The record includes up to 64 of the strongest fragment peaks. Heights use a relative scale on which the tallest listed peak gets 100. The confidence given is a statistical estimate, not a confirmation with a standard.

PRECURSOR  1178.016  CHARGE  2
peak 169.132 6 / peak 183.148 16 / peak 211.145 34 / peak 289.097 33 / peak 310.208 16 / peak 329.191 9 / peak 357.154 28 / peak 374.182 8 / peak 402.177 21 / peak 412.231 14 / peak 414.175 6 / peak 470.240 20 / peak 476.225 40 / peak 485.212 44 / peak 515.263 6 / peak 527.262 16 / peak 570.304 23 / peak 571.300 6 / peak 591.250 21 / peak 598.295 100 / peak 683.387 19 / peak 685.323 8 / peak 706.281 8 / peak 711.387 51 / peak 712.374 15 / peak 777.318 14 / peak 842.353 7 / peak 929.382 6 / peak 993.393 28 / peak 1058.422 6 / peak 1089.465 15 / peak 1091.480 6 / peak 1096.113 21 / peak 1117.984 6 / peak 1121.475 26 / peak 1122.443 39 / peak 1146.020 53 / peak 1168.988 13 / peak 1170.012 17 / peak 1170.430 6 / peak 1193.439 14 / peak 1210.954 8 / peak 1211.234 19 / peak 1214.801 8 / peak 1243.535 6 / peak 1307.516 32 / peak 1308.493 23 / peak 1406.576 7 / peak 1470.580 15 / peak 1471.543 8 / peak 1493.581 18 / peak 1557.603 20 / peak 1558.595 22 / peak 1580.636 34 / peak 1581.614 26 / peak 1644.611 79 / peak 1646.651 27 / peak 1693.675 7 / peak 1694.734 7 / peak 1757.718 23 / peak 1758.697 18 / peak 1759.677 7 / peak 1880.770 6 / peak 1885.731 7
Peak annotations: 329.191 [y(3) +GPR] | 476.225 [y(4) +M[Oxidation]] | 591.250 [y(5) +D] | 706.281 [y(6) +D] | 777.318 [y(7) +A] | 993.393 [y(9) +SE] | 1122.443 [y(10) +E] | 1307.516 [y(12) +NA] | 1470.580 [y(13) +Y] | 1557.603 [y(14) +S] | 1757.718 [y(16) +IS] | 1121.475 [y(21) 2+] | 211.145 [b(2) +IP] | 310.208 [b(3) +V] | 470.240 [b(4) +C[Carbamidomethyl]] | 527.262 [b(5) +G] | 598.295 [b(6) +A] | 711.387 [b(7) +I] | 412.231 [y(4)-CH4SO] | 1406.576 [y(13)-CH4SO] | 1580.636 [y(15)-CH4SO] | 1089.465 [y(21)-CH4SO 2+] | 183.148 [a(2)] | 570.304 [a(6)] | 683.387 [a(7)] | 1168.988 [precursor-H2O 2+] | 289.097 [internal C[Carbamidomethyl]GA] | 402.177 [internal C[Carbamidomethyl]GAI] | 485.212 [internal PVC[Carbamidomethyl]GA] | 1558.595 [y(14) iso1]
Sequence: IPVC[Carbamidomethyl]GAISSYNAESEADDM[Oxidation]GPR
Confidence in the match: confident, 99%
PTMs: carbamidomethylation on C4 and oxidation on M19; Share of listed intensity explained: 61%; Source protein: Putative NADP-dependent oxidoreductase YfmJ (yfmJ, O34812); Order not shown by the fragments: N11-A12, S14-E15, G20-R22

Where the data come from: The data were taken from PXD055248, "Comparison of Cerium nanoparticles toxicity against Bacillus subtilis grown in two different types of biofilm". The sample under study is from Bacillus subtilis. Sample details: strain: NCIB3610. Digestion protease: trypsin. Spectra were acquired on Q Exactive.